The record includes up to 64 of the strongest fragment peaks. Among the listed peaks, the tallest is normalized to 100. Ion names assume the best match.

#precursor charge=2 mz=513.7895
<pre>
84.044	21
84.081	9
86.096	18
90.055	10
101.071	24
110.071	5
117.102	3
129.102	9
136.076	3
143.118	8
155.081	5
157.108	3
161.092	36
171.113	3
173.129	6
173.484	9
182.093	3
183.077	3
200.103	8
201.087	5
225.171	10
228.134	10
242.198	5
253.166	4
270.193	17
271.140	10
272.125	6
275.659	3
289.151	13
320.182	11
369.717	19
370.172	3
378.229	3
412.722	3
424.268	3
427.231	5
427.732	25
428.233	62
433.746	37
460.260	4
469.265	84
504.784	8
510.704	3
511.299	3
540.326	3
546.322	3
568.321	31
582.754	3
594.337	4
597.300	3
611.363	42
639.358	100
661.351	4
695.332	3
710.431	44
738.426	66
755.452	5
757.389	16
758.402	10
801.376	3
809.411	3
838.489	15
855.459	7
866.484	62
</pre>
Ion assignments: 90.055: y1 +A, 161.092: y2 +A, 289.151: y3 +Q, 757.389: y9, 270.193: b2 +RL, 424.268: b4 +PG, 511.299: b5 +S, 568.321: b6 +G, 639.358: b7 +A, 320.182: b7++, 738.426: b8 +V, 369.717: b8++, 866.484: b9 +Q, 433.746: b9++, 469.265: b10++ +A, 271.140: y3-H2O, 272.125: y3-NH3, 253.166: b2-NH3, 275.659: b6-H2O++, 460.260: b10-H2O++, 242.198: a2, 540.326: a6, 611.363: a7, 710.431: a8, 838.489: a9, 504.784: p-H2O++, 143.118: internal AV-CO, 155.081: internal PG, 171.113: internal AV, 200.103: internal QA, 228.134: internal VQ, 370.172: internal PGSGA, 84.044: imm Q-NH3, 86.096: imm L/I, 101.071: imm Q
Proposed peptide: RLPGSGAVQAA
Match confidence: secure
Alternatives: none
Mods: none; Molecular formula: C43H75N15O14; Calculated monoisotopic mass: 1025.5618 Da; Mass error: +2.6 ppm; Explained intensity: 78%; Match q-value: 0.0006; Protein: Threonylcarbamoyl-AMP synthase (YRDC, Q86U90); Location: 49-59; Protein's organism: Homo sapiens

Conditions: The sample is from Homo sapiens. Recorded for this sample: run type: fraction series; strain: SK-N-MC expressing HLA-A*02:01; material: cells; health: Ewing sarcoma; treatment: interferon gamma; dose: 100 IU/mL; time: 24 h; extract: HLA class I peptides (bb7.2 immunoprecipitation); fraction: 1. Digestion protocol: none (no protease). Mass spectrometer: Orbitrap Fusion. Fragmentation method: HCD.